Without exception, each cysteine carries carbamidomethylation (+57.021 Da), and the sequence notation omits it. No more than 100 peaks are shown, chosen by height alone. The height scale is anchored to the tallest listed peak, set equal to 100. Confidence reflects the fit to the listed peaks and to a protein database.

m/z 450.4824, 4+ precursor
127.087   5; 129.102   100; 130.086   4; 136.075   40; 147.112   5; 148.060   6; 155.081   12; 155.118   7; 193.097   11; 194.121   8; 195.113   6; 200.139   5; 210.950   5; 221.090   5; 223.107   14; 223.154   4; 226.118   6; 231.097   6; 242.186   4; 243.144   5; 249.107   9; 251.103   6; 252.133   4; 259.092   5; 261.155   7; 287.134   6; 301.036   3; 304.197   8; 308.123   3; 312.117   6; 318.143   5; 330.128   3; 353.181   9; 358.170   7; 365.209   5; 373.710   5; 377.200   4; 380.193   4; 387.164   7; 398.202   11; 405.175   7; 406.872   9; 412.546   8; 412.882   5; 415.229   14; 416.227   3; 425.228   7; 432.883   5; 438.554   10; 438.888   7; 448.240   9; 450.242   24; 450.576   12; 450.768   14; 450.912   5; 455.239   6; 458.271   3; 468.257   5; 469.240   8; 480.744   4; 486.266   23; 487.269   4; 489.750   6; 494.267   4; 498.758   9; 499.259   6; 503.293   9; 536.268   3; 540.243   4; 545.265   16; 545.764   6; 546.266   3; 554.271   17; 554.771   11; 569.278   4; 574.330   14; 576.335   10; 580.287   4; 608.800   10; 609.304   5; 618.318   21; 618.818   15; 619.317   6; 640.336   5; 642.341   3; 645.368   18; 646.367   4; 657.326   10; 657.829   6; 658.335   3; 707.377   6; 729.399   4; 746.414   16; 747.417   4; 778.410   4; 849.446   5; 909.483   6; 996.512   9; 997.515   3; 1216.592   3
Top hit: KTGQAPGYSYTAANKNK
Certainty: 0.99
Modifications: none
Bond coverage: 12 of 16
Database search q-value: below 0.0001
Species: Homo sapiens
Order not fixed by the main ion series: K1-Q4, N14-K15
Peak labels: y1 at 147.112, y2 at 261.155, y4 at 503.293, y5 at 574.330, y6 at 645.368, y7 at 746.414, y7++ at 373.710, y8 at 909.483, y8++ at 455.239, y9 at 996.512, y9++ at 498.758, y10++ at 580.287, y11 at 1216.592, y11++ at 608.800, y12++ at 657.326, y12+++ at 438.554, b4 at 415.229, b5 at 486.266, b7 at 640.336, y1-H2O at 129.102, y1-NH3 at 130.086, y2-H2O at 243.144, y9-H2O++ at 489.750, b4-NH3 at 398.202, b5-H2O at 468.257, b5-NH3 at 469.240, a5 at 458.271, internal-APG at 226.118, internal-TGQ at 287.134, internal-GYS at 308.123, internal-PGY at 318.143, internal-TGQA at 358.170, internal-PGYS at 405.175, immonium Y at 136.075, y12+++ 13C at 438.888, b5 13C at 487.269, y9++ 13C at 499.259, y11++ 13C at 609.304, y6 13C at 646.367, y12++ 13C at 657.829, y12++ 13C2 at 658.335, y7 13C at 747.417, y9 13C at 997.515

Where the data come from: The study's record names Homo sapiens and Mus musculus. Digestion was done with trypsin. Note that the instrument was Q Exactive.